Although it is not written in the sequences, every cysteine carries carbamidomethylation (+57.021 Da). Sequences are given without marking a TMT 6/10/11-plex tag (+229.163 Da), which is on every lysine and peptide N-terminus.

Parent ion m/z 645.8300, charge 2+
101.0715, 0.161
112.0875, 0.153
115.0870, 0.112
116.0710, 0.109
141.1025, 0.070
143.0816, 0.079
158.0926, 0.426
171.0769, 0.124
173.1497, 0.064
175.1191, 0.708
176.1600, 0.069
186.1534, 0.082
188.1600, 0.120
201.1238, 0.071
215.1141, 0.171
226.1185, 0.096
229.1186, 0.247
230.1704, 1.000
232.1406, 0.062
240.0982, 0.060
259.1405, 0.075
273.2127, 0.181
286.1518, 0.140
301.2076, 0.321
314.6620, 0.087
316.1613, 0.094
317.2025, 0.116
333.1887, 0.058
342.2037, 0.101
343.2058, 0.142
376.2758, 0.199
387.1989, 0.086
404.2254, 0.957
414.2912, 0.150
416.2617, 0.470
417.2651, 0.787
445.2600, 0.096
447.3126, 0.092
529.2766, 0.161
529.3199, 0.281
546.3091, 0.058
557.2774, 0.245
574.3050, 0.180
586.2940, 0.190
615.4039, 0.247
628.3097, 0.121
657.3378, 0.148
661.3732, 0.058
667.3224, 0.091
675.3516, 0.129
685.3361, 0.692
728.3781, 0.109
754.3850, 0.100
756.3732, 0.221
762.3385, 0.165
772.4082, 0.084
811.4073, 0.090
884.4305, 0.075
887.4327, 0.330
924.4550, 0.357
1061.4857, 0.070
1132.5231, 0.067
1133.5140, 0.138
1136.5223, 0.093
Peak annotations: y1+ +R (175.12), y3+ +GT (333.19), y4+ +A (404.23), y7+ +DQD (762.34), b1+ +A (301.21), b2+ +L (414.29), b3+ +D (529.32), b5+ +DQ (772.41), b6+ +D (887.43), y1-NH3+ (158.09), y2-NH3+ (259.14), y3-NH3+ (316.16), y4-NH3+ (387.20), a1+ (273.21), imm Q (101.07), imm R-NH3 (112.09), whole tag (230.17)
Top hit: ALDDQDAGTR, 99%
Modifications: only the fixed ones
Formula: C49[13C]4H88N15[15N]O21
Precursor mass error: +3.1 ppm
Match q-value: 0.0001
Protein: Mitochondrial dynamics protein MID49 (Mief2, Q5NCS9)
Position in protein: 344-353
Measured neutral mass: 1289.645 Da
Order taken from the database: D4-Q5, G8-T9

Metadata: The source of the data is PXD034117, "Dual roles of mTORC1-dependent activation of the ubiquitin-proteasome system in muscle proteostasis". Organism: Mus musculus. The sample: material: skeletal muscle. Peptides were produced with trypsin as the protease. Instrument for these spectra: Q Exactive HF.